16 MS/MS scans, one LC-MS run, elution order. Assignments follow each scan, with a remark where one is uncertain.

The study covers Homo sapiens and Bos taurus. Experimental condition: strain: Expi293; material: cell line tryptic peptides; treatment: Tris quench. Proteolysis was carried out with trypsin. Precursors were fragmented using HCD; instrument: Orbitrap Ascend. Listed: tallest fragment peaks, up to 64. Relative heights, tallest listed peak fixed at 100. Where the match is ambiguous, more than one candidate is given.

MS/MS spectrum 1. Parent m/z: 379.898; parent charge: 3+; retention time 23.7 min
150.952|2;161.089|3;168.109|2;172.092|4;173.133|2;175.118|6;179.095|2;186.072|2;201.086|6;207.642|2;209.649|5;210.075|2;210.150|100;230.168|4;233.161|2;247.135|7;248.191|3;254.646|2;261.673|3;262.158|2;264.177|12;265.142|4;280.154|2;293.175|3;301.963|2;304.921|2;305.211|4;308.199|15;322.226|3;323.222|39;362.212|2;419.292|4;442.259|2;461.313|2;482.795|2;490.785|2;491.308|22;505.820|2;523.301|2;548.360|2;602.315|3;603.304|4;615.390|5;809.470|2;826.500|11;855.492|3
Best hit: unassigned
Observed mass: 1136.672 Da

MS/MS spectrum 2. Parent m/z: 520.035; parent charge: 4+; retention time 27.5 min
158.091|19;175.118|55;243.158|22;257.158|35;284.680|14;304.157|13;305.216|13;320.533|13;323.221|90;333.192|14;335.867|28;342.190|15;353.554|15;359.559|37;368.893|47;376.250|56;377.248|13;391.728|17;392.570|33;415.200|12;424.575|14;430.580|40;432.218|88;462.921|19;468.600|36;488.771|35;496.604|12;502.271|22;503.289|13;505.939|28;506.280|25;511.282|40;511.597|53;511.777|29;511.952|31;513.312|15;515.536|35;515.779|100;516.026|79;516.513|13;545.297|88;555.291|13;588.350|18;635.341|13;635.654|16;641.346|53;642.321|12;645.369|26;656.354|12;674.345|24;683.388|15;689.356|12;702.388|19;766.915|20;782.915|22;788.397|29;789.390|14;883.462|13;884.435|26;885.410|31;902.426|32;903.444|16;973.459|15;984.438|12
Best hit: unidentified
Observed mass: 2076.111 Da

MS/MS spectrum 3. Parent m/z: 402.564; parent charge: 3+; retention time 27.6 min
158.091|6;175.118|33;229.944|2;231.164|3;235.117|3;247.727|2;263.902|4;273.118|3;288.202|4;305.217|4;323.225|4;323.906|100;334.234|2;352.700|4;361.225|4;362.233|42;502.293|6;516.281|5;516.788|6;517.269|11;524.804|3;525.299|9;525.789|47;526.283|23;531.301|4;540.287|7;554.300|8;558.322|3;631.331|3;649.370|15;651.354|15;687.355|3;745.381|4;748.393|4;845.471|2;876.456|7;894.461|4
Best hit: none found
Observed mass: 1204.670 Da

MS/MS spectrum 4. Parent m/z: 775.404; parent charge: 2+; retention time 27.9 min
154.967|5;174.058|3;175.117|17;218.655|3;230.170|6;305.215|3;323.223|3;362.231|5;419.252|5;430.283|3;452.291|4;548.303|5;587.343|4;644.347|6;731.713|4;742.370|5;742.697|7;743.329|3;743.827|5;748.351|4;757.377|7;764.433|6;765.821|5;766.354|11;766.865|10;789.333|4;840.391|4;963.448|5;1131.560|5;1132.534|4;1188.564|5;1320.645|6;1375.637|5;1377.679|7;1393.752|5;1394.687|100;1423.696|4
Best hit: (tmtpro)-GGPAGPYQQSQR 0.55
Observed mass: 1548.793 Da
Ions assigned: 175.117 = y1, 963.448 = y8, 1131.560 = y10, 1188.564 = y11, 362.231 = b1, 419.252 = b2, 587.343 = b4

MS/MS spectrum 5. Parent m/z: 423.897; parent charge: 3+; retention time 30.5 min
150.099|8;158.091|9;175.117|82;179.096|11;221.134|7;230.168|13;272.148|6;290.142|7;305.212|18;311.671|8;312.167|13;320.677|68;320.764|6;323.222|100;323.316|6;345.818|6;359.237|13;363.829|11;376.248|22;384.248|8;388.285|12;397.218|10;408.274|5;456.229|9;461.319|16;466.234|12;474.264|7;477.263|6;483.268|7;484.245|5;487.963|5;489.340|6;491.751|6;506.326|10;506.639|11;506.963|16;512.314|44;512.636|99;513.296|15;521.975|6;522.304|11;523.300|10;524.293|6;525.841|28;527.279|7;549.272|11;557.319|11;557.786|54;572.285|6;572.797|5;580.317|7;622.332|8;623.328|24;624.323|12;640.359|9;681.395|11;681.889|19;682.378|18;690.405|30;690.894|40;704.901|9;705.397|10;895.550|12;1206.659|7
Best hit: (tmtpro)-GDRYDALR 0.70
Observed mass: 1268.669 Da
Ions assigned: 175.117 = y1, 359.237 = y3, 474.264 = y4, 397.218 = y6^2, 477.263 = b2, 456.229 = b5^2, 491.751 = b6^2, 158.091 = y1-NH3, 305.212 = intact tag

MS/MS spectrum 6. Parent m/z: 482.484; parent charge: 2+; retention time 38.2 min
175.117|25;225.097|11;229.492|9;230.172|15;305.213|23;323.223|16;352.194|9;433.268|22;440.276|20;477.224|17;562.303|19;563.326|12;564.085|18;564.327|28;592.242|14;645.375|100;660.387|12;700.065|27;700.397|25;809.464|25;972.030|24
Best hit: not identified
Observed mass: 962.953 Da

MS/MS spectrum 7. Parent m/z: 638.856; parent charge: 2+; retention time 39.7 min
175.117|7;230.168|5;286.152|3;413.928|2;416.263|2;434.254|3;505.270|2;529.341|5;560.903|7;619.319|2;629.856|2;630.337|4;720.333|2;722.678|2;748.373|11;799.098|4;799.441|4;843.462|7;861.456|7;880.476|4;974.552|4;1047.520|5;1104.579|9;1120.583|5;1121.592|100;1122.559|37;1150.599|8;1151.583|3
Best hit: (tmtpro)-EANEILQR 0.85
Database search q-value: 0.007
Observed mass: 1275.697 Da
Ions assigned: 175.117 = y1, 416.263 = y3, 529.341 = y4, 843.462 = y7, 434.254 = b1, 748.373 = b4, 861.456 = b5, 286.152 = y2-NH3, 629.856 = prec-H2O^2

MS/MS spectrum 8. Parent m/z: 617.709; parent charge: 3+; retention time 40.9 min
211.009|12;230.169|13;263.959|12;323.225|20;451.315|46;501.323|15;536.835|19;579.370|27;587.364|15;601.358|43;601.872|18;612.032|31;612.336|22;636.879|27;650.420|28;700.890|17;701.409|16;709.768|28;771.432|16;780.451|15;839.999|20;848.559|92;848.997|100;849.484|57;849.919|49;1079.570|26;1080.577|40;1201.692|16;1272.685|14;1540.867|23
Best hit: (tmtpro)-RIVAVTGAEAQK(tmtpro) 0.75
Observed mass: 1850.105 Da
Ions assigned: 451.315 = y1, 579.370 = y2, 650.420 = y3, 501.323 = b7^2, 536.835 = b8^2, 1201.692 = b9, 601.358 = b9^2, 636.879 = b10^2, 612.032 = prec-NH3^3

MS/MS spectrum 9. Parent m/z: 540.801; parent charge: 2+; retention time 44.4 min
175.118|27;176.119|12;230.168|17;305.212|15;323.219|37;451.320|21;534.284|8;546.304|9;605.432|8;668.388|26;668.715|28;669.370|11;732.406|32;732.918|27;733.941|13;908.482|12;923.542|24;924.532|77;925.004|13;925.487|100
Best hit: no peptide assigned
Observed mass: 1079.587 Da

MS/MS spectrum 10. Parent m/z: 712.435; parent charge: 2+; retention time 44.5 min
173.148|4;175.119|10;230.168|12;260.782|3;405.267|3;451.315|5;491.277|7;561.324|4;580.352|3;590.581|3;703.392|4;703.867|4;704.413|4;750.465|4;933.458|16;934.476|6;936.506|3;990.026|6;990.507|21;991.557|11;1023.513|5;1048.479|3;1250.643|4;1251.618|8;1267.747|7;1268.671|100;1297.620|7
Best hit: (tmtpro)-QQLGIEK(tmtpro) 0.30 / (tmtpro)-QQLGLEK(tmtpro) 0.30
These differ only by I and L, which have the same mass.
Observed mass: 1422.855 Da
Ions assigned for the leading candidate: 451.315 = y1, 580.352 = y2, 750.465 = y4, 561.324 = b2

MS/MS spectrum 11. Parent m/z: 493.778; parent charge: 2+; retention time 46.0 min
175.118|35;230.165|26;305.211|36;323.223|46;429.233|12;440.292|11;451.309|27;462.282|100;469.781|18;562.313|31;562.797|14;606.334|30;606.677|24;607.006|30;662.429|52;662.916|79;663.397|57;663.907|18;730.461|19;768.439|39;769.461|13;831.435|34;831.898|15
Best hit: none found
Observed mass: 985.541 Da

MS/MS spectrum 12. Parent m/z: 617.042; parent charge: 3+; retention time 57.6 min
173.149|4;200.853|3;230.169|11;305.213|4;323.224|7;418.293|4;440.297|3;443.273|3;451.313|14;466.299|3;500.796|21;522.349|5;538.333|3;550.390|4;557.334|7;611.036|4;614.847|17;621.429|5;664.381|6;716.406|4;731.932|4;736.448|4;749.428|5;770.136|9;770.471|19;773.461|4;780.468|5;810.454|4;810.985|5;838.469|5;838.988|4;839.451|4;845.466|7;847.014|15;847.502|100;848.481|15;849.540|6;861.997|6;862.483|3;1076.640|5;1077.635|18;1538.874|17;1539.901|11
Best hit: (tmtpro)-IQRATQEPVAK(tmtpro) 0.35
Observed mass: 1848.104 Da
Ions assigned: 451.313 = y1, 522.349 = y2, 621.429 = y3, 847.502 = y5, 1076.640 = y7, 716.406 = y10^2, 418.293 = b1, 614.847 = b8^2, 664.381 = b9^2, 611.036 = prec-H2O^3, 305.213 = intact tag

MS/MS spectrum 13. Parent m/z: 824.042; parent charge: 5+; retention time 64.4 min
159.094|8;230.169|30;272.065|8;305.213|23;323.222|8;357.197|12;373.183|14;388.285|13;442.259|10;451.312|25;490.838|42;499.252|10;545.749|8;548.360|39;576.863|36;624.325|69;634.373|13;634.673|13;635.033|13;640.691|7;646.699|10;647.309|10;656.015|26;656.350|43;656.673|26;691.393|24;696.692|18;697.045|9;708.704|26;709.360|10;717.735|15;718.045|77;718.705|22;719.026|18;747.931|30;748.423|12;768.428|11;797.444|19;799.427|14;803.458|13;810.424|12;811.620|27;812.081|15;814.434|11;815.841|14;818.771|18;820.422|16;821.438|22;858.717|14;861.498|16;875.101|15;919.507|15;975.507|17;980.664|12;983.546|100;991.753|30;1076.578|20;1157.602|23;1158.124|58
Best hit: unknown
Observed mass: 4115.174 Da

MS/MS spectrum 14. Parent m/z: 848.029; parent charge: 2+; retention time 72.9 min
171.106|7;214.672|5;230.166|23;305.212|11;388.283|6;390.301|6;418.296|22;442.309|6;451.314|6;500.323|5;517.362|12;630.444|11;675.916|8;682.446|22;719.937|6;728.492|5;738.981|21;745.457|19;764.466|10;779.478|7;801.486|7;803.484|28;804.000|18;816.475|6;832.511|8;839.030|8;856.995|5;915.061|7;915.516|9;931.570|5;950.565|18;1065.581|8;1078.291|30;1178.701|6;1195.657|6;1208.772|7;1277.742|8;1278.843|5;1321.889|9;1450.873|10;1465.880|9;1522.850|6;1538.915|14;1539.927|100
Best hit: (tmtpro)-LVLDSVK(tmtpro)LEA 0.95
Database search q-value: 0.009
Observed mass: 1694.043 Da
Ions assigned: 764.466 = y4, 950.565 = y6, 1178.701 = y8, 1277.742 = y9, 418.296 = b1, 517.362 = b2, 630.444 = b3, 832.511 = b5, 931.570 = b6, 682.446 = b7^2, 738.981 = b8^2, 390.301 = a1, 839.030 = prec-H2O^2, 305.212 = intact tag

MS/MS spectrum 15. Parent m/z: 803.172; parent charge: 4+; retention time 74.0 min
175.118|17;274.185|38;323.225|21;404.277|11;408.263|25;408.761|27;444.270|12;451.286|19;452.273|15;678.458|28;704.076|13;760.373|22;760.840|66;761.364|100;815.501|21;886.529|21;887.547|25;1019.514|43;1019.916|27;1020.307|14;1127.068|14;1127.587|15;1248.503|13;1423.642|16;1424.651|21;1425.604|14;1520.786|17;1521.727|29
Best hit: unidentified
Observed mass: 3208.659 Da

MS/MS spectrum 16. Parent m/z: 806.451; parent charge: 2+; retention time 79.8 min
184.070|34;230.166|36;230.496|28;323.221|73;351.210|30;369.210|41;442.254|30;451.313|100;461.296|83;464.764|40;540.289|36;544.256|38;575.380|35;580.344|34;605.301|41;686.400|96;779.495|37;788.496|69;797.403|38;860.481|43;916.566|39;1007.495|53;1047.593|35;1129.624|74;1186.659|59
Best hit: no reliable match
Observed mass: 1610.887 Da